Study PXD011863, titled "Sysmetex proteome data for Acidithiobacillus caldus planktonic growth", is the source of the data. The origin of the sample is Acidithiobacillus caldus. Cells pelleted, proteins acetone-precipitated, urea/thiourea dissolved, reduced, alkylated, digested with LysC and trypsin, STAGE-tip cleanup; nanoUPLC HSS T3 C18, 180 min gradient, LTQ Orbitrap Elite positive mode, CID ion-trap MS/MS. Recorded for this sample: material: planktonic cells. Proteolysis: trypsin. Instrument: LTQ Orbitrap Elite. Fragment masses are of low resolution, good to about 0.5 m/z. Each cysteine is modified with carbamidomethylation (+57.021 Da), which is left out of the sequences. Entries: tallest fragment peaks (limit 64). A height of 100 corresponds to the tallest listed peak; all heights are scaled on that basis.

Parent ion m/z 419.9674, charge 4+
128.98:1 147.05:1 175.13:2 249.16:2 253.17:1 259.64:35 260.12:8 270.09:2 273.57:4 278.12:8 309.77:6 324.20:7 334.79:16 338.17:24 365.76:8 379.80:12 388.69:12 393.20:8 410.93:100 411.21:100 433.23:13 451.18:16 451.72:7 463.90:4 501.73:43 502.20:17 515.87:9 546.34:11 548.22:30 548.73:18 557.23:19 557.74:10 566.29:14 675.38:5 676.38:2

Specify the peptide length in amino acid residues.
The peptide is 14 residues long.

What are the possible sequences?
- LRYLETGNAHEFAR (99%)

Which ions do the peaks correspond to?
mz,ion
175.13,y1
393.20,y3
365.76,y6²⁺
451.18,y8²⁺
502.20,y9²⁺
566.29,y10²⁺
270.09,b2
433.23,b3
546.34,b4
273.57,b4²⁺
675.38,b5
338.17,b5²⁺
388.69,b6²⁺
557.23,y10-H2O²⁺
676.38,b5 isotope

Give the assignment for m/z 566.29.
The ion y10²⁺ accounts for m/z 566.29: the last 10 residues (ETGNAHEFAR), charge 2+.